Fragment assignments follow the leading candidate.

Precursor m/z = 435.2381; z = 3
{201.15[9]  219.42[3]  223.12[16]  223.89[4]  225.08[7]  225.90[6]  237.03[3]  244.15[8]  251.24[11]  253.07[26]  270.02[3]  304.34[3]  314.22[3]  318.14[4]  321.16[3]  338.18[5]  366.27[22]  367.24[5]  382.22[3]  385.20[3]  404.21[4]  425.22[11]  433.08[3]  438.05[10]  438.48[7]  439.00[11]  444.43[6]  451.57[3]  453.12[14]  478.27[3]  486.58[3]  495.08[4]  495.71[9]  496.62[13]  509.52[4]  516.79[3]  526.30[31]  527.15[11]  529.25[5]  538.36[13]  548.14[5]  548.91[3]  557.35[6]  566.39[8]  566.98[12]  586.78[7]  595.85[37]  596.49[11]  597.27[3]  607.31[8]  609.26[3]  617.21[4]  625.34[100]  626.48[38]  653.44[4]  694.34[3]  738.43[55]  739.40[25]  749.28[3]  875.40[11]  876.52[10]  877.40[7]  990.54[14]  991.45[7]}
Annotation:
mz,ion
338.18,y2
526.30,y4
625.34,y5
738.43,y6
875.40,y7
438.48,y7 2+
990.54,y8
495.71,y8 2+
595.85,y10 2+
201.15,b2
314.22,b3
566.39,b5
321.16,y2-NH3
607.31,y5-H2O
527.15,y4 M+1
626.48,y5 M+1
739.40,y6 M+1
991.45,y8 M+1
Candidates:
#1 LSIDHIVSTYR (99%)
Mods: none | Molecular formula: C58H94N16O18 | Theoretical neutral mass: 1302.6932 Da | Bond coverage: 8 of 10 | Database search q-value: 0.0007 | Precursor neutral mass: 1302.692 Da

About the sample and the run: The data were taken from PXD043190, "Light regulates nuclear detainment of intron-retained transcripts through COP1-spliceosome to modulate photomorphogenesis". The biological source of the sample is Arabidopsis thaliana. Recorded for this sample: genotype: DCS6 overexpression (YFP tag); treatment: immunoprecipitation bait DCS6 (YFP tag). The protease here was trypsin. Recorded with HCD fragmentation (instrument: Orbitrap Fusion). Fragments were measured at unit resolution, so match them within 0.5 m/z.